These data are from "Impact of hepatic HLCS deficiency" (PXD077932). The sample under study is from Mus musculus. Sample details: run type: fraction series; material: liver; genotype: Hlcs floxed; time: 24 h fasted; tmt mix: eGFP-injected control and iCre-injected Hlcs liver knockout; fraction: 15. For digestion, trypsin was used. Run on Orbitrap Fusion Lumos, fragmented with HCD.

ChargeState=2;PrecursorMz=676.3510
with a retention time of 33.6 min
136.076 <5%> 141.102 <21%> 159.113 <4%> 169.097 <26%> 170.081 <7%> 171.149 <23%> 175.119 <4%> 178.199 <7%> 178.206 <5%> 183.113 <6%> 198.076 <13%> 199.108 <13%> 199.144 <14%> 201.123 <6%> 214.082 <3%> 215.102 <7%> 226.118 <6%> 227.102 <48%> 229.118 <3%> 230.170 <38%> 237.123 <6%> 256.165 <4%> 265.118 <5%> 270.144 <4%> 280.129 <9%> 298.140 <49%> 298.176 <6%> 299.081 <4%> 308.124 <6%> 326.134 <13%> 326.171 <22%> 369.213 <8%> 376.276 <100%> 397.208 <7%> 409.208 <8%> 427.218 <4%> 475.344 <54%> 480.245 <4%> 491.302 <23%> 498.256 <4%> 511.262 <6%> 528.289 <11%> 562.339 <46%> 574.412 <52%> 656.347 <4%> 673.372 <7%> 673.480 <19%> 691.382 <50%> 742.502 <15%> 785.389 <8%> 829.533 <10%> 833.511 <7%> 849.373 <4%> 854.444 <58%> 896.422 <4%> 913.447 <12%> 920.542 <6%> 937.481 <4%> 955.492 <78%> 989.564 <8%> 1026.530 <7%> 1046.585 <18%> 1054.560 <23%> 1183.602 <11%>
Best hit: APEVTYEADK[+229.1629] - near certain
Modified residues: a TMT 6/10/11-plex tag on K10 | Elemental formula: C57[13C]4H95N12[15N]O21 | Mass error: +0.3 ppm | Explained intensity: 65% | Bonds covered: 8 of 9 | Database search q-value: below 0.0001 | Protein match: Large ribosomal subunit protein mL38 (Mrpl38, Q8K2M0) | Position in protein: 201-210 | Neutral mass: 1350.687 Da
Marked peaks: 136.076 is immonium Y | 141.102 is a(2) | 169.097 is b(2) | 183.113 is internal-VT-H2O | 199.108 is internal-PE-CO | 201.123 is internal-VT | 227.102 is internal-PE | 229.118 is internal-EV | 230.170 is intact tag | 237.123 is internal-TY-CO | 265.118 is internal-TY | 270.144 is a(3) | 280.129 is b(3)-H2O | 298.140 is b(3) | 326.171 is internal-PEV | 369.213 is a(4) | 376.276 is y(1) | 397.208 is b(4) | 427.218 is internal-PEVT | 480.245 is b(5)-H2O | 491.302 is y(2) | 498.256 is b(5) | 562.339 is y(3) | 673.372 is y(4)-H2O | 691.382 is y(4) | 854.444 is y(5) | 937.481 is y(6)-H2O | 955.492 is y(6) | 1054.560 is y(7) | 1183.602 is y(8)